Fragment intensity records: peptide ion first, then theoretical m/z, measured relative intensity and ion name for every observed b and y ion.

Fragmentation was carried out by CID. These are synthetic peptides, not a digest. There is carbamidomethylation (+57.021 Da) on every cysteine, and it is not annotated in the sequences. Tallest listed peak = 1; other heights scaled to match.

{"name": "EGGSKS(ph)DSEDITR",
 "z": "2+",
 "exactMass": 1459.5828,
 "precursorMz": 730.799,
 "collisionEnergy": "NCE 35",
 "moz": [276.167,313.613,331.125,389.251,414.642,459.220,501.692,504.278,536.677,565.740,593.219,609.256,626.218,633.320,637.767,666.277,720.352,741.245,835.379,957.320,1002.378,1072.347,1130.473,1185.431,1217.505,1331.547],
 "y": [0.270,0.020,0.070,0.500,0.030,0.130,0.020,0.270,0.030,0.090,0.020,0.090,0.090,0.170,1.000,0.420,0.400,0.040,0.240,0.100,0.170,0.080,0.020,0.040,0.010,0.010],
 "ann": ["y2","b6++","b4","y3","b8++","b5","y8++","y4","b10++","y9++","b11++","y10++","b6","y5","y11++","y12++","y6","b7","y7","b9","y8","b10","y9","b11","y10","y12"]}

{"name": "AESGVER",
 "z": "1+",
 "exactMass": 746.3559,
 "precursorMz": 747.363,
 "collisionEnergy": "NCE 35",
 "moz": [345.140,444.209,460.251,547.283,573.251],
 "y": [0.020,0.020,0.020,1.000,0.020],
 "ann": ["b4","b5","y4","y5","b6"]}

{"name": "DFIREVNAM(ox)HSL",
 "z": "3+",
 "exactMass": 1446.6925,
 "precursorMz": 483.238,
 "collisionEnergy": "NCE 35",
 "moz": [219.134,252.118,263.103,287.636,331.169,344.658,356.193,376.187,380.703,394.192,437.725,458.713,473.243,503.228,532.288,536.764,574.265,593.306,615.290,658.806,661.330,666.840,688.308,760.399],
 "y": [0.020,0.010,0.160,0.020,0.020,0.080,0.020,0.040,0.130,0.080,0.090,0.040,0.040,0.070,0.020,0.210,0.100,1.000,0.020,0.240,0.050,0.040,0.220,0.040],
 "ann": ["y2","y4++","b2","y5++","b5++","y6++","y3","b3","b6++","y7++","b7++","y8++","b8++","y4","b4","y9++","y5","y10++","b10++","b11++","b5","y11++","y6","b6"]}

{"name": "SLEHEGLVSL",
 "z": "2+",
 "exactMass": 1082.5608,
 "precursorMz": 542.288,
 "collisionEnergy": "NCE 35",
 "moz": [201.123,219.134,318.202,433.224,442.230,467.225,476.740,488.308,498.772,653.289,754.409,766.373,865.441,883.452,952.473],
 "y": [0.060,0.500,0.070,0.060,0.010,0.110,0.540,0.010,0.050,0.010,0.010,0.200,1.000,0.060,0.120],
 "ann": ["b2","y2","y3","b8++","y8++","b4","b9++","y5","y9++","b6","y7","b7","b8","y8","b9"]}

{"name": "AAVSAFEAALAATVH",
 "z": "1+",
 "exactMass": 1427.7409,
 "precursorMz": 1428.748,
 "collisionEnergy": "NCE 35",
 "moz": [427.230,498.267,611.351,676.330,682.388,747.367,753.425,818.404,882.468,931.488,1002.525,1029.536,1073.563,1100.573,1174.610,1187.605,1273.679,1286.674,1357.711],
 "y": [0.020,0.060,0.110,0.060,0.070,0.200,0.090,0.400,0.050,0.930,1.000,0.070,0.450,0.030,0.130,0.060,0.020,0.050,0.020],
 "ann": ["y4","y5","y6","b7","y7","b8","y8","b9","y9","b10","b11","y10","b12","y11","b13","y12","b14","y13","y14"]}